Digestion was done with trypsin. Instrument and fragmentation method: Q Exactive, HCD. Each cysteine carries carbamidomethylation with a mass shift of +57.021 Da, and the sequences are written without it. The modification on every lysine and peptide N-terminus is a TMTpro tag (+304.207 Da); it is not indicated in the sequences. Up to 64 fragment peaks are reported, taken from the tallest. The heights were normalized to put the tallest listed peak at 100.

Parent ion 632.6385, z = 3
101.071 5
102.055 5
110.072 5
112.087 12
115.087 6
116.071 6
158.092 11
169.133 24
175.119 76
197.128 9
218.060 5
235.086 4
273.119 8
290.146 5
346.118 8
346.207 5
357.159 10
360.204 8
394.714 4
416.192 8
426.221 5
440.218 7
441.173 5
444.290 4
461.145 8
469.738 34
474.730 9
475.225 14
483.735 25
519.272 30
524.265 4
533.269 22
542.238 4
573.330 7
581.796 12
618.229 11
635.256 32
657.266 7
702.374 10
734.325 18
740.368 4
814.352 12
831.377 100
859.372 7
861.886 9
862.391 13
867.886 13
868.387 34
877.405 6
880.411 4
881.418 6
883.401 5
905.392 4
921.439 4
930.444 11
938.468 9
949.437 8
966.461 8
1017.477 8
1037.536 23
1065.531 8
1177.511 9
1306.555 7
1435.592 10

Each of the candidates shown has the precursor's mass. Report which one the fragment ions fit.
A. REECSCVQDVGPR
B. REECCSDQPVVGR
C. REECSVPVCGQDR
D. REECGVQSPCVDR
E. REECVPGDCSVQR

C, sequence REECSVPVCGQDR. How many b and y ions match? 10 for A, 7 for B, 19 for C, 8 for D and 7 for E.

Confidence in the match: firm, 99%
Annotated peaks: 101.071 Q immonium | 102.055 E immonium | 112.087 R-NH3 immonium | 158.092 y1-NH3 | 169.133 VP-CO internal | 175.119 y1 | 197.128 VP internal | 218.060 CG internal | 273.119 y2-NH3 | 290.146 y2 | 346.118 CGQ internal | 357.159 PVC internal | 360.204 b3^2 | 416.192 y7^2 | 440.218 b4^2 | 461.145 CGQD internal | 474.730 b5-H2O^2 | 475.225 y4 | 483.735 b5^2 | 524.265 b6-H2O^2 | 533.269 b6^2 | 542.238 PVCGQ internal | 573.330 b2-NH3 | 581.796 b7^2 | 618.229 y5-NH3 | 635.256 y5 | 657.266 PVCGQD internal | 702.374 b3-NH3 | 734.325 y6 | 814.352 y7-NH3 | 831.377 y7 | 930.444 y8 | 938.468 a5 | 949.437 b5-NH3 | 966.461 b5 | 1017.477 y9 | 1037.536 a6 | 1065.531 b6 | 1177.511 y10 | 1306.555 y11 | 1435.592 y12